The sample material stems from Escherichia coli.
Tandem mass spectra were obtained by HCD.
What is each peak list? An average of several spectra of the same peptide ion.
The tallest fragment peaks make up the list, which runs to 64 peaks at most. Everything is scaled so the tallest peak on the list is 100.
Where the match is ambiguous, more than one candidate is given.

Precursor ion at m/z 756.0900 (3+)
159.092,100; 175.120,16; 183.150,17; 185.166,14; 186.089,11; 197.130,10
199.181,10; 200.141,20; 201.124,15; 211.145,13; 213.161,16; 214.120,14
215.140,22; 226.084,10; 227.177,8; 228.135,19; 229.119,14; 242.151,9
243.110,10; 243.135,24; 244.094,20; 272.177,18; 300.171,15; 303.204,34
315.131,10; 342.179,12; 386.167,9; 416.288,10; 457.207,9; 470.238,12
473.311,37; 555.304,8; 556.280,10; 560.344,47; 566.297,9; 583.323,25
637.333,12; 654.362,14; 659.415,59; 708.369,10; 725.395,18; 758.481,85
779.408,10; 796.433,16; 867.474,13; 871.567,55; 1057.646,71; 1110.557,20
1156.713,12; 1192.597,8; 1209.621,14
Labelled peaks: 159.092 (imm. W); 185.166 (internal LV-28); 186.089 (internal AN); 201.124 (internal EV-28); 213.161 (internal LV); 214.120 (b(2)); 226.084 (internal NE-18); 228.135 (internal GIG); 229.119 (internal EV); 242.151 (internal QL); 243.110 (internal NQ); 244.094 (internal NE); 272.177 (internal WL-28); 300.171 (internal WL); 303.204 (y(3)); 315.131 (internal ANE); 342.179 (b(3)); 386.167 (internal AANE); 416.288 (y(4)); 470.238 (b(4)); 473.311 (y(5)); 560.344 (y(6)); 566.297 (b(5)-17); 583.323 (b(5)); 637.333 (b(6)-17); 654.362 (b(6)); 659.415 (y(7)); 708.369 (b(7)-17); 725.395 (b(7)); 758.481 (y(8)); 779.408 (b(8)-17); 796.433 (b(8)); 867.474 (b(9)); 871.567 (y(9)); 1057.646 (y(10)); 1110.557 (b(11)); 1156.713 (y(11)); 1192.597 (b(12)-17); 1209.621 (b(12))
Possible identities:
1) VNQQLAAAANEVWLVVSGIGVK - confident
Modifications: none; Formula: C102H168N28O30; Theoretical neutral mass: 2265.2481 Da; Bond coverage: 17 of 21; Protein's organism: Escherichia coli; Residues whose order the peaks leave open: V1-N2, N10-E11, G20-K22